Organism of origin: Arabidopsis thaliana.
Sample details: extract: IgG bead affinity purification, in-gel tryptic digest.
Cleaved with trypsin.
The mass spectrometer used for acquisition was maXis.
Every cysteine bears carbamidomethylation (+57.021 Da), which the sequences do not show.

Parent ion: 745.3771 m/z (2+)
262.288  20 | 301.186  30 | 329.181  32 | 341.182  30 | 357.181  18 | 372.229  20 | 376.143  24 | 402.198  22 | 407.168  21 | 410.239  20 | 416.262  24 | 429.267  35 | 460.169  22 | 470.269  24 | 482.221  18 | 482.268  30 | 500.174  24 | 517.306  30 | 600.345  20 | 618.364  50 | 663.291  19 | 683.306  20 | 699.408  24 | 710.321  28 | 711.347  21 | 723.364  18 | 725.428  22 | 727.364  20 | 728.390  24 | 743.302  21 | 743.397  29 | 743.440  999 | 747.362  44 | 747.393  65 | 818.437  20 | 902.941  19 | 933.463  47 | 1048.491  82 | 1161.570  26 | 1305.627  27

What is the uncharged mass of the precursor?
1488.740 Da, obtained as 2 × (m/z − 1.00728).

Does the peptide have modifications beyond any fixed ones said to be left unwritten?
The answer is no.

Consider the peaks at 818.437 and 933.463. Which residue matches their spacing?
The gap comes to 115.026. The residue that fits is aspartate (D), residue mass 115.027.

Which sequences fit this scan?
LASGLDDAETTGLAR, 0.99

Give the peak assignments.
y4 (416.262), y5 (517.306), y6 (618.364), y7 (747.393), y8 (818.437), y9 (933.463), y10 (1048.491), y11 (1161.570), y13 (1305.627), b4 (329.181), y6-H2O (600.345), a4 (301.186)

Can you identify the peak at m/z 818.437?
At m/z 818.437 the ion is y8, which denotes the last 8 residues (AETTGLAR), charge 1+.

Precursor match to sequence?
The calculated m/z equals 745.3783; accordingly, the error equals -1.6 ppm.